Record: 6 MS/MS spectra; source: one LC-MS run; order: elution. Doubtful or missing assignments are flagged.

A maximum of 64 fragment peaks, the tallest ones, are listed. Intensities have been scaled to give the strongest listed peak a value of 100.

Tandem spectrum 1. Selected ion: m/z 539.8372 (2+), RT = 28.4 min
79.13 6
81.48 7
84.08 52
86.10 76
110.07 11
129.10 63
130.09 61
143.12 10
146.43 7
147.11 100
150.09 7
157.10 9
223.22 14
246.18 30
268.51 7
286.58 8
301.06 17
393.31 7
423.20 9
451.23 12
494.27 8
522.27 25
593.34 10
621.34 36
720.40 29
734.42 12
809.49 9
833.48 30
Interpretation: VGLDHVVLVK (confidence 0.99)
Formula: C50H87N13O13 | Matched intensity: 82% | Cleavages seen: 7 of 9 | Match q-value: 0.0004 | Neutral mass: 1077.660 Da | Order taken from the database: V1-G2, D4-H5
Ions assigned: imm. K-NH3 84.08, imm. L/I 86.10, imm. H 110.07, a2+ 129.10, y1-NH3+ 130.09, y1+ 147.11, b2+ 157.10, y2+ 246.18, internal-DHVV 451.23, a5+ 494.27, b5+ 522.27, b6+ 621.34, b7+ 720.40, y7+ 809.49, b8+ 833.48

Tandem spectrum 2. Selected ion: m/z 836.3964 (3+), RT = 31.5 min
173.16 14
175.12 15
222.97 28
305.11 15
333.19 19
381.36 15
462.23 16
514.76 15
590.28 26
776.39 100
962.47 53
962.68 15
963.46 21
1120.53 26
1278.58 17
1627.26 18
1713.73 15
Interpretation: DKVVQDVDNSEGTGTWSVQEGTR (confidence 0.90)
Formula: C103H163N31O42 | Matched intensity: 59% | Cleavages seen: 7 of 22 | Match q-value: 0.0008 | Neutral mass: 2506.167 Da | Order taken from the database: D1-T13, G14-T15, S17-V18, G21-T22
Ions assigned: y1+ 175.12, y3+ 333.19, y4+ 462.23, y5+ 590.28, y7+ 776.39, y8+ 962.47, y10+ 1120.53

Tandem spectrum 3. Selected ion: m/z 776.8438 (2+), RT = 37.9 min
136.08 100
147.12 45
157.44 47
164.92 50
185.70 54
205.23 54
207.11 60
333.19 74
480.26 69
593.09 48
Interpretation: YASQEM[+15.9949]M[+15.9949]SIFSAR (confidence 0.60)
Neutral mass: 1551.673 Da
Ions assigned: imm. Y 136.08, a2+ 207.11, y3+ 333.19, y4+ 480.26

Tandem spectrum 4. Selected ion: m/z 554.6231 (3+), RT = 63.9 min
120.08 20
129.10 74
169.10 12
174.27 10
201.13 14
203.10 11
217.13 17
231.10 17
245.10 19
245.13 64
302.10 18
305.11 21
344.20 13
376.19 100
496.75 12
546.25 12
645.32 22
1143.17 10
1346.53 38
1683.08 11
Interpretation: TEAPFVVADDLKPM[+15.9949]L (confidence 0.90)
Formula: C75H120N16O24S | Matched intensity: 42% | Cleavages seen: 4 of 14 | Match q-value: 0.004 | Neutral mass: 1660.847 Da | Order taken from the database: T1-E2, A3-F5, V7-K12, P13-L15
Ions assigned: imm. F 120.08, a2+ 203.10, b2+ 231.10, internal-ADD 302.10, internal-PFV 344.20, y3+ 376.19, b5+ 546.25, b6+ 645.32

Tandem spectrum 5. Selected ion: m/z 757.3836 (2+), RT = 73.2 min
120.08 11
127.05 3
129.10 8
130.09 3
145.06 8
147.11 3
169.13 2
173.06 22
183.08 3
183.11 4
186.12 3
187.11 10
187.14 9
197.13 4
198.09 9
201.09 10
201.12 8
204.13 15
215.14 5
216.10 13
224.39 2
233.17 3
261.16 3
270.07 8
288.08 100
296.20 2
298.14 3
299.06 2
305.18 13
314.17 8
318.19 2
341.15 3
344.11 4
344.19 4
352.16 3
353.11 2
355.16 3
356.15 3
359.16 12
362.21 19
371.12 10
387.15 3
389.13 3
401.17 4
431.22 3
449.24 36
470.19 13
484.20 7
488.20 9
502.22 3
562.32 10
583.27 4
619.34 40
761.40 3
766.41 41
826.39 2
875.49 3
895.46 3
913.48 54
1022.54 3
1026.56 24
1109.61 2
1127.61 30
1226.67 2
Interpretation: DGDVTLFFGLSGTGK (confidence 0.99)
Formula: C68H104N16O23 | Matched intensity: 86% | Cleavages seen: 13 of 14 | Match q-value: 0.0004 | Neutral mass: 1512.753 Da | Order taken from the database: D1-G2
Ions assigned: imm. F 120.08, y1-H2O+ 129.10, y1-NH3+ 130.09, a2+ 145.06, y1+ 147.11, b2+ 173.06, internal-VT-H2O 183.11, y2-H2O+ 186.12, y2-NH3+ 187.11, internal-TL-CO 187.14, internal-TL-H2O 197.13, internal-GTG-H2O 198.09, internal-VT 201.12, y2+ 204.13, internal-TL 215.14, internal-GTG 216.10, internal-LF-CO 233.17, internal-LF 261.16, b3-H2O+ 270.07, b3+ 288.08, y3+ 305.18, y4-H2O+ 344.19, internal-FFG 352.16, a4+ 359.16, y4+ 362.21, b4+ 387.15, y5-H2O+ 431.22, y5+ 449.24, b5-H2O+ 470.19, b5+ 488.20, y6+ 562.32, b6-H2O+ 583.27, y7+ 619.34, y8+ 766.41, y9-H2O+ 895.46, y9+ 913.48, y10+ 1026.56, y11-H2O+ 1109.61, y11+ 1127.61, y12+ 1226.67

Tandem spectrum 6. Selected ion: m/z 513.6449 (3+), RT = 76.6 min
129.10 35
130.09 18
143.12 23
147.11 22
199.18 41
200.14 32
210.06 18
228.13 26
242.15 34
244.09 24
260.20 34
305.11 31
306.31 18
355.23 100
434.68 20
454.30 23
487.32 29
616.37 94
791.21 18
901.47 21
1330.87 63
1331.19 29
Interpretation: IIQVALDGLENILK (confidence 0.90)
Formula: C70H123N17O21 | Matched intensity: 68% | Cleavages seen: 6 of 13 | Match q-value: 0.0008 | Neutral mass: 1537.913 Da | Order taken from the database: I1-Q3, A5-L9, N11-I12
Ions assigned: y1-H2O+ 129.10, y1-NH3+ 130.09, y1+ 147.11, a2+ 199.18, internal-QV-CO 200.14, internal-QV 228.13, internal-IQ 242.15, internal-EN 244.09, y2+ 260.20, b3+ 355.23, b4+ 454.30, y4+ 487.32, y5+ 616.37

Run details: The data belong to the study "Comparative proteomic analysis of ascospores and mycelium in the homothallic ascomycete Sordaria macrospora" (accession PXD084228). Source organism: Sordaria macrospora. The study compares the proteomes of wild-type Sordaria macrospora sexual spores (ascospores) and vegetative mycelium to understand spore stress resistance. Three biological replicates per stage were analysed by label-free quantitative LC-MS after gel fractionation of each sample. Mycelium (liquid SWG, 4 days) or ascospores (solid SWG, 9-12 days) ground in liquid nitrogen, lysed; 12% SDS-PAGE lanes cut into 6 slices, in-gel digestion, C18 STAGE tips; nanoLC C18 on Q Exactive HF, data-dependent top-10 HCD. The digestion used trypsin. The fragmentation method was HCD, and the measurements were made on Q Exactive HF.